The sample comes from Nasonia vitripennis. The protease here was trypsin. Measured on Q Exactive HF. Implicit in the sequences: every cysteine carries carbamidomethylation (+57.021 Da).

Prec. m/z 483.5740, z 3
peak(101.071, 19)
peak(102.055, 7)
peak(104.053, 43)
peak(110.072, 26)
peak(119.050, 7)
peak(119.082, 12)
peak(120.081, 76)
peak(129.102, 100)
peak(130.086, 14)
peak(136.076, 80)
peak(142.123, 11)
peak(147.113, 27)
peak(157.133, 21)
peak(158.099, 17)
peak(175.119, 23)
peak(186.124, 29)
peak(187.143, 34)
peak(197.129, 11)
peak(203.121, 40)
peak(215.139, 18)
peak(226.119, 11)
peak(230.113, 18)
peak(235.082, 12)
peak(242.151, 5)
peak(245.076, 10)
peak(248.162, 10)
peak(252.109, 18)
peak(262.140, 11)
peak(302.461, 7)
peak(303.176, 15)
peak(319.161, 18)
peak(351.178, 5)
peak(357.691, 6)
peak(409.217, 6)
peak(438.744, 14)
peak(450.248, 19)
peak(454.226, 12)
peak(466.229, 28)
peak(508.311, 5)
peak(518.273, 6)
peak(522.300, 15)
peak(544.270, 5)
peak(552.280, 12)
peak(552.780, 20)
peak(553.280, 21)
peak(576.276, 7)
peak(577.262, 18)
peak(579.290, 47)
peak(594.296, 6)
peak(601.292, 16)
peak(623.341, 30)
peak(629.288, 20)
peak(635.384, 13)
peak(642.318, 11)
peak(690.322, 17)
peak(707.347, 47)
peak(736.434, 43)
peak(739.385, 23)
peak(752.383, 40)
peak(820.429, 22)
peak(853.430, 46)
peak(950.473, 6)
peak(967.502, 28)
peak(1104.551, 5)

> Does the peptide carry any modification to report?
Negative.

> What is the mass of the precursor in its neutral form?
1447.700 Da, found by subtracting 1.00728 from the m/z and multiplying the difference by 3.

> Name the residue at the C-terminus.
The residue is arginine (R).

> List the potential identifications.
MVNHFIQEFQR
Match confidence: 99%

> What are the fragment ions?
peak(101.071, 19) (imm(Q))
peak(102.055, 7) (imm(E))
peak(104.053, 43) (imm(M))
peak(110.072, 26) (imm(H))
peak(119.050, 7) (unassigned)
peak(119.082, 12) (unassigned)
peak(120.081, 76) (imm(F))
peak(129.102, 100) (unassigned)
peak(130.086, 14) (unassigned)
peak(136.076, 80) (unassigned)
peak(142.123, 11) (unassigned)
peak(147.113, 27) (unassigned)
peak(157.133, 21) (unassigned)
peak(158.099, 17) (unassigned)
peak(175.119, 23) (y1)
peak(186.124, 29) (unassigned)
peak(187.143, 34) (unassigned)
peak(197.129, 11) (unassigned)
peak(203.121, 40) (a2)
peak(215.139, 18) (unassigned)
peak(226.119, 11) (unassigned)
peak(230.113, 18) (unassigned)
peak(235.082, 12) (unassigned)
peak(242.151, 5) (unassigned)
peak(245.076, 10) (unassigned)
peak(248.162, 10) (unassigned)
peak(252.109, 18) (unassigned)
peak(262.140, 11) (unassigned)
peak(302.461, 7) (unassigned)
peak(303.176, 15) (y2)
peak(319.161, 18) (unassigned)
peak(351.178, 5) (int. VNH)
peak(357.691, 6) (unassigned)
peak(409.217, 6) (unassigned)
peak(438.744, 14) (unassigned)
peak(450.248, 19) (y3)
peak(454.226, 12) (unassigned)
peak(466.229, 28) (unassigned)
peak(508.311, 5) (unassigned)
peak(518.273, 6) (unassigned)
peak(522.300, 15) (unassigned)
peak(544.270, 5) (y8-NH3++)
peak(552.280, 12) (unassigned)
peak(552.780, 20) (y8++)
peak(553.280, 21) (y8++ isotope)
peak(576.276, 7) (unassigned)
peak(577.262, 18) (unassigned)
peak(579.290, 47) (y4)
peak(594.296, 6) (unassigned)
peak(601.292, 16) (y9-NH3++)
peak(623.341, 30) (unassigned)
peak(629.288, 20) (b5)
peak(635.384, 13) (unassigned)
peak(642.318, 11) (unassigned)
peak(690.322, 17) (y5-NH3)
peak(707.347, 47) (y5)
peak(736.434, 43) (unassigned)
peak(739.385, 23) (unassigned)
peak(752.383, 40) (unassigned)
peak(820.429, 22) (y6)
peak(853.430, 46) (unassigned)
peak(950.473, 6) (y7-NH3)
peak(967.502, 28) (y7)
peak(1104.551, 5) (y8)

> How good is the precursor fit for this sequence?
The m/z should be 483.5750 in theory, so the error is -2.0 ppm.

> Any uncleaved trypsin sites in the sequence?
No missed cleavages.